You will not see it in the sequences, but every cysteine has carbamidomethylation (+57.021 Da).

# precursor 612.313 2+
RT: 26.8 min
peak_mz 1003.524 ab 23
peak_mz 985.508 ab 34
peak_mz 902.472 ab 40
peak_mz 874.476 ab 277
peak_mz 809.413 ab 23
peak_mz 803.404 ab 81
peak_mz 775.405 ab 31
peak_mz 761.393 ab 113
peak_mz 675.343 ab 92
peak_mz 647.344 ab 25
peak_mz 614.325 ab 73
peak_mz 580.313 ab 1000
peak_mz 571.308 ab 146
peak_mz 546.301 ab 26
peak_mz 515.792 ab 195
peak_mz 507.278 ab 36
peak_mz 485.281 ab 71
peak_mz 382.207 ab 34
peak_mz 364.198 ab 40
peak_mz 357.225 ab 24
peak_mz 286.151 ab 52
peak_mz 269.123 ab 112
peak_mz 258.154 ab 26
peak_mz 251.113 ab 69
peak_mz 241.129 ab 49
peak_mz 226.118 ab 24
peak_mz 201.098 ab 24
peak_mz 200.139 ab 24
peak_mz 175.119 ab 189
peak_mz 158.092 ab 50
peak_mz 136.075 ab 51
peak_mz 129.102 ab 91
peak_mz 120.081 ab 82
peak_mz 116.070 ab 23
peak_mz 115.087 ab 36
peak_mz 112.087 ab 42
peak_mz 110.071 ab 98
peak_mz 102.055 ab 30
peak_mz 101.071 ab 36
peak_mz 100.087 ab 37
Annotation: 580.31 is precursor-CH4SO 2+, 874.48 is a7, 175.12 is y1, 761.39 is y6-CH4SO, 269.12 is b2-NH3, 675.34 is b5, 120.08 is imm. F, 803.40 is b6, 614.33 is y5-CH4SO, 485.28 is y4-CH4SO, 286.15 is b2, 158.09 is y1-NH3, 112.09 is imm. R-NH3, 902.47 is b7, 101.07 is imm. Q, 382.21 is b3-NH3, 985.51 is b8-CH4SO, 775.41 is a6, 102.06 is a1, 258.15 is a2, 546.30 is b4, 357.23 is y3-CH4SO
Sequence: ERLFEQVM[Oxidation]R (near certain, 99%)
Modified residues: oxidation on M8
Formula: C52H86N16O16S
Explained intensity: 71%
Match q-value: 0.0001
Species: Homo sapiens
Measured neutral mass: 1222.611 Da

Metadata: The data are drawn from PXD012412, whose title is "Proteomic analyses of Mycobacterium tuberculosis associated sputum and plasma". Organisms in this study: Mycobacterium tuberculosis and Homo sapiens. Proteins digested by filter-aided sample preparation (FASP) with trypsin; shotgun LC-MS/MS on an Ultimate 3000 nano-LC coupled to a Q Exactive mass spectrometer, data-dependent acquisition. Recorded for this sample: extract: FASP tryptic digest. Digestion protease: trypsin. The instrument in this experiment was Q Exactive; ions were fragmented by HCD.